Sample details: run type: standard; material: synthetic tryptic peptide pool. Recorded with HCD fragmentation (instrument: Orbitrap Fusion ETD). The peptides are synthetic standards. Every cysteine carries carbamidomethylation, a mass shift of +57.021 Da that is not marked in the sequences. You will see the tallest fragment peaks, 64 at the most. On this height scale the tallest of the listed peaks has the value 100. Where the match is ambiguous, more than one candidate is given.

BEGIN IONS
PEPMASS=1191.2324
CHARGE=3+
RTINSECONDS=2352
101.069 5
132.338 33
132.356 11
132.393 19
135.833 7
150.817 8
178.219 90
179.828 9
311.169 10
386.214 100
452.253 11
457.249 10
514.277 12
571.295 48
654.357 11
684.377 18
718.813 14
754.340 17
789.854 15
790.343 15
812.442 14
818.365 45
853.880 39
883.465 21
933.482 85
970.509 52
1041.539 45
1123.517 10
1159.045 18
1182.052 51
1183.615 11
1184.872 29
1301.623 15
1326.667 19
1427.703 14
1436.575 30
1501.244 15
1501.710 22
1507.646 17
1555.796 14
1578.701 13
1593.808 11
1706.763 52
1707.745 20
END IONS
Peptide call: IGPPSPGDDEEEAAAAAGAPAAAGATGDLASAQLGGAPNR - 0.90
Modified residues: none | Formula: C148H235N45O58 | Backbone bonds with an ion: 17 of 39 | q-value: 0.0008 | Observed mass: 3570.675 Da | Residues the ladder does not order: I1-S5, P6-A15, G18-A19, P20-A23, G24-A25, G27-L29, P38-R40
Peaks accounted for: 101.069 -> imm Q, 311.169 -> int(APAA), 386.214 -> y3, 452.253 -> b5, 457.249 -> y4, 514.277 -> y5, 571.295 -> y6, 684.377 -> y7, 812.442 -> y8, 818.365 -> b9-18, 883.465 -> y9, 933.482 -> y21^2, 970.509 -> y10, 1041.539 -> y11, 1326.667 -> y14, 1427.703 -> y15, 1436.575 -> b15, 1507.646 -> b16, 1555.796 -> y17, 1578.701 -> b17, 1706.763 -> b19, 1707.745 -> b19 iso1